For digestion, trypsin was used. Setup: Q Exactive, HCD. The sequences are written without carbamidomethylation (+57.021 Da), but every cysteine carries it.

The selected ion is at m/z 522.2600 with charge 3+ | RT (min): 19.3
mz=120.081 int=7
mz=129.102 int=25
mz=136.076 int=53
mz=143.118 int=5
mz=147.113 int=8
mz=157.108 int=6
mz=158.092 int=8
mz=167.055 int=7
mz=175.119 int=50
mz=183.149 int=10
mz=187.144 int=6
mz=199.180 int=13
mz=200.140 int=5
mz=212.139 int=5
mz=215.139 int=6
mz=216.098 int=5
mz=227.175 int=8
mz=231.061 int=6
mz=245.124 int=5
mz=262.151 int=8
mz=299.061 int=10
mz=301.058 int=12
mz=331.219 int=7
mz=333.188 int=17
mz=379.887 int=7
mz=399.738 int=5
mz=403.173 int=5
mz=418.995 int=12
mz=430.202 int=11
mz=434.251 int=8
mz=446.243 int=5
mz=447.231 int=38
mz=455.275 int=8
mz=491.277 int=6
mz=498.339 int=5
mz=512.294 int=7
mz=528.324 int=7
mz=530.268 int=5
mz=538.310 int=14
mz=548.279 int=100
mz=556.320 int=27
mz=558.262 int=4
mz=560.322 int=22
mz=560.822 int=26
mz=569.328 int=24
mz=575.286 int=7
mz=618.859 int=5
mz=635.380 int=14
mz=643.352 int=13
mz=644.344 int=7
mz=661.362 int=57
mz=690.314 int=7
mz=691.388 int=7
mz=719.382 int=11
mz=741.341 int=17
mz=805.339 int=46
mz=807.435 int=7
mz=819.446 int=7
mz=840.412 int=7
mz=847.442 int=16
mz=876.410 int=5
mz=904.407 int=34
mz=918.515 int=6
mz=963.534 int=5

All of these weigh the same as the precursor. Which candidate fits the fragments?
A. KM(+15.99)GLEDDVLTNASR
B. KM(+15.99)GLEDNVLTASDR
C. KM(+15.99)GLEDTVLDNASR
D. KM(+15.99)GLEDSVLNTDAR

KM(+15.99)GLEDDVLTNASR, labeled A. How many b and y ions does each candidate match? 12 for A, 4 for B, 7 for C and 5 for D.

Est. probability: 0.99
Explained peaks: y1-18 = 157.108 | y1-17 = 158.092 | y1 = 175.119 | internal-LT-28 = 187.144 | b2-64 = 212.139 | internal-LT = 215.139 | internal-TN = 216.098 | internal-DD = 231.061 | y2-17 = 245.124 | y2 = 262.151 | y3 = 333.188 | b7^2+ = 403.173 | y4-17 = 430.202 | b4 = 446.243 | y4 = 447.231 | y5-18 = 530.268 | y5 = 548.279 | b5-17 = 558.262 | b5 = 575.286 | y6-18 = 643.352 | y6 = 661.362 | b6 = 690.314 | b7-64 = 741.341 | b7 = 805.339 | b8-64 = 840.412 | a8 = 876.410 | b8 = 904.407
Further peaks fit a co-eluting peptide: RIGGATYQVPIEVRPDRR [z=4] - y2 = 331.219 | b5 = 455.275 | b6 = 556.320 | b7 = 719.382 | b8 = 847.442